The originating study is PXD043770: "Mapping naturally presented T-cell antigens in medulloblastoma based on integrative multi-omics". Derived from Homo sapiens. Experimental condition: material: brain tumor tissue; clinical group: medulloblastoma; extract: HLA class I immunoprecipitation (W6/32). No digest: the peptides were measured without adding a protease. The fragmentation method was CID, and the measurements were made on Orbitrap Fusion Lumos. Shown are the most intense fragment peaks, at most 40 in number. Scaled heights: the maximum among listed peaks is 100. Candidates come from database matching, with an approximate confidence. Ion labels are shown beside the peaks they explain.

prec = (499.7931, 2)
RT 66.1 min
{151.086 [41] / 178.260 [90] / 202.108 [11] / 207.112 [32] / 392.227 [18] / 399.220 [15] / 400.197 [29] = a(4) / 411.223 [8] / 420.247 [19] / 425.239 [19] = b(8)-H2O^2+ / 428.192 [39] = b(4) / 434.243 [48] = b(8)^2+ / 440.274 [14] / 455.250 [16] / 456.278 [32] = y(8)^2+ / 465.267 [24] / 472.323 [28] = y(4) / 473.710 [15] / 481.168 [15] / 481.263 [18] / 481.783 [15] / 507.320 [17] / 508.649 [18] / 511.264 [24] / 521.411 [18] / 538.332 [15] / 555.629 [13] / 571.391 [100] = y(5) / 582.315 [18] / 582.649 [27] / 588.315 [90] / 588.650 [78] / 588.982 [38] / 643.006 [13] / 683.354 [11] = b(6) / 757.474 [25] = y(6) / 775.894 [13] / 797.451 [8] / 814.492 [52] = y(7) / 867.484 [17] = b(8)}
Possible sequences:
  SPGWVRLAL (confidence 99%)
Mods: none; Formula: C47H75N13O11; Precursor mass error: +0.7 ppm; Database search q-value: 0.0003; Source protein: Vitamin K epoxide reductase complex subunit 1 (VKORC1, Q9BQB6); Location: 7-15; Residues the ladder does not order: L7-A8